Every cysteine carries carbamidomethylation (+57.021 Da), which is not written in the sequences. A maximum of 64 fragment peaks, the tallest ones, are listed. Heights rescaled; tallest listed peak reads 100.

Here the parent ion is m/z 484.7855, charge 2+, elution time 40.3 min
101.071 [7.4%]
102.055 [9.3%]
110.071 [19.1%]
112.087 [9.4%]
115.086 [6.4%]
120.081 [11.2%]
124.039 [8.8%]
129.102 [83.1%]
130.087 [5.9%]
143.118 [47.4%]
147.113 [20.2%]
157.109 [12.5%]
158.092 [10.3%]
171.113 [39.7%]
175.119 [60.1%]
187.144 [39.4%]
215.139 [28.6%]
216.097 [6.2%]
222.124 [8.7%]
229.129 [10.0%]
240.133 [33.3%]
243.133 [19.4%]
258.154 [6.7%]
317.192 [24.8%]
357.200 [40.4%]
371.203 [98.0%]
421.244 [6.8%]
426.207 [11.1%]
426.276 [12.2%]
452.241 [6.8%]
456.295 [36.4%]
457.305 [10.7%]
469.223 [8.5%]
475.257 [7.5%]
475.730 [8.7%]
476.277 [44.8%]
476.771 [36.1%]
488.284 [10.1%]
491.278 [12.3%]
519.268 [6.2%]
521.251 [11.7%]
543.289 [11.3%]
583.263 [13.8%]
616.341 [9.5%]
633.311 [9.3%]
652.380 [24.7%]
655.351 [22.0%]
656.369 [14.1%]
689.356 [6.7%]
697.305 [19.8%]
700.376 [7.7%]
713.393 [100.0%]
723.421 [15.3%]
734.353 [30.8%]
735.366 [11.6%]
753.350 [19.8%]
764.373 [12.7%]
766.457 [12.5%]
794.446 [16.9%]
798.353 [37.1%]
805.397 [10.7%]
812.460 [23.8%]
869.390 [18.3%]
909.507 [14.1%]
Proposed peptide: RGVIPEAAR (99%)
Modifications: none
Molecular formula: C41H73N15O12
Monoisotopic mass: 967.5563 Da
Share of listed intensity explained: 23%
Precursor neutral mass: 967.556 Da
Marked peaks: {"imm. E": 102.055, "imm. R-NH3": 112.087, "y1-H2O": 157.109, "y1-NH3": 158.092, "y1": 175.119, "y2-NH3": 229.129, "y3": 317.192, "b4": 426.276, "parent-NH3²⁺": 476.277, "y5": 543.289, "b6": 652.380, "y6": 656.369, "b7": 723.421, "a8": 766.457, "b8": 794.446, "y8": 812.460}
Looks chimeric with: VATNNFM[+15.9949]R/2 at m/z 484.73, with b2 171.113, y3 469.223, y4 583.263, y5 697.305, y6 798.353, y7 869.390

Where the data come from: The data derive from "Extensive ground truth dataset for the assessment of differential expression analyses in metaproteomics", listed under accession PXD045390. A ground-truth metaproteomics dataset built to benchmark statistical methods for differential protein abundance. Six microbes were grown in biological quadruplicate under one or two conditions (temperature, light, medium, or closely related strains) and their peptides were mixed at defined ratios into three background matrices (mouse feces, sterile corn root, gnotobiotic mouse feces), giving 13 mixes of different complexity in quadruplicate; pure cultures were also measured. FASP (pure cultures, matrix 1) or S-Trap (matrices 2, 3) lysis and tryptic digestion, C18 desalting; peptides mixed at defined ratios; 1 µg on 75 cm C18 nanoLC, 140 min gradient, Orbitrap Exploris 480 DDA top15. Protease for the digest: trypsin. Peptides were fragmented with HCD and the spectra were recorded on Orbitrap Exploris 480.